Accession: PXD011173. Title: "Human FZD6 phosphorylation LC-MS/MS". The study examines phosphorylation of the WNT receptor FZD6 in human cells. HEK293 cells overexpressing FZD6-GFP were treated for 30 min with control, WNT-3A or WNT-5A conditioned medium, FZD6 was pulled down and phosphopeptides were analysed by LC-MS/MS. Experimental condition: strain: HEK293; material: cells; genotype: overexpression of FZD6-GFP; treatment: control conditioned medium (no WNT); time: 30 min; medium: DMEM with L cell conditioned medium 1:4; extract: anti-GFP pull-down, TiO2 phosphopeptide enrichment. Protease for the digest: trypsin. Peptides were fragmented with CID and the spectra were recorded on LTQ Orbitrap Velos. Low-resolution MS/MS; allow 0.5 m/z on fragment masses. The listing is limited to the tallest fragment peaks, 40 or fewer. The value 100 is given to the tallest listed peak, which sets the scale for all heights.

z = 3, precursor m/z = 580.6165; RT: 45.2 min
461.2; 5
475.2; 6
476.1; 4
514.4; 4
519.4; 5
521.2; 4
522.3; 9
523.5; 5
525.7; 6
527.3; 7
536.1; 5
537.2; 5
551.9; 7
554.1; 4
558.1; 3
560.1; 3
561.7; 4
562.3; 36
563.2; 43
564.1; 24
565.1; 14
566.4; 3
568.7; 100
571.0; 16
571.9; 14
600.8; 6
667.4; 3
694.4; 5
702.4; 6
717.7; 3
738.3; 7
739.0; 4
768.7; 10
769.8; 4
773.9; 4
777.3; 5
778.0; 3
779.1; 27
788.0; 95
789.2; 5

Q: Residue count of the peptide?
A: Residues: 17.

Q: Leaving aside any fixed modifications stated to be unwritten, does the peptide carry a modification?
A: No, there is none to report.

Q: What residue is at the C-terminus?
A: Phenylalanine, symbol F.

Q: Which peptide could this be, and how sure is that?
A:
#1 GETTTEAVDAATAEKVF | near certain, 99%

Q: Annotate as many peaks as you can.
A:
522.3  y4+
694.4  y6+
779.1  b16-H2O++
788.0  b16++

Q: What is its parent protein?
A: Immunoglobulin G-binding protein G (spg, P06654, Streptococcus sp.), residues 240 to 256.